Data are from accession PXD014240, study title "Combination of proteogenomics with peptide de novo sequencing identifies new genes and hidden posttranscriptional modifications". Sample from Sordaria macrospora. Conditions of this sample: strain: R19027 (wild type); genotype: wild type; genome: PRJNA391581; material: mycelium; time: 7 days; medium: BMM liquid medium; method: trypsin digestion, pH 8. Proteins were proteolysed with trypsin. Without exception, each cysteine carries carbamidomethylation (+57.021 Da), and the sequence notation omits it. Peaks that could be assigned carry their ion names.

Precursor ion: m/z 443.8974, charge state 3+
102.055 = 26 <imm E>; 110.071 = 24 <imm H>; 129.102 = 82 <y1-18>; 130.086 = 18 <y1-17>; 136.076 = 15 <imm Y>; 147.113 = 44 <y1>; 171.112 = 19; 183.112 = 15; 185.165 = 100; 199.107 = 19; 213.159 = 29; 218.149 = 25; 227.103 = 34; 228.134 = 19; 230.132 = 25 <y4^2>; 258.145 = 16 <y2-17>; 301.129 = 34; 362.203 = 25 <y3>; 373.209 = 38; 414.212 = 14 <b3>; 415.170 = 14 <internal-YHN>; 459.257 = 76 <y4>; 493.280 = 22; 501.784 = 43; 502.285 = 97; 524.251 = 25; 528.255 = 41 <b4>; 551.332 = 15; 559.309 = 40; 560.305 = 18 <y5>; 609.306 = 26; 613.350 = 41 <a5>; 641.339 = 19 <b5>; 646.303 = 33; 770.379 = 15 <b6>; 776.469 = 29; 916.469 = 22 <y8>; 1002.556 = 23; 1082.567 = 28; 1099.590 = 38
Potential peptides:
1) IYHNIETPSQK - 99%
Molecular formula: C59H92N16O19; Calculated monoisotopic mass: 1328.6725 Da; Error: -1.6 ppm; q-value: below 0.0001; Organism: Sordaria macrospora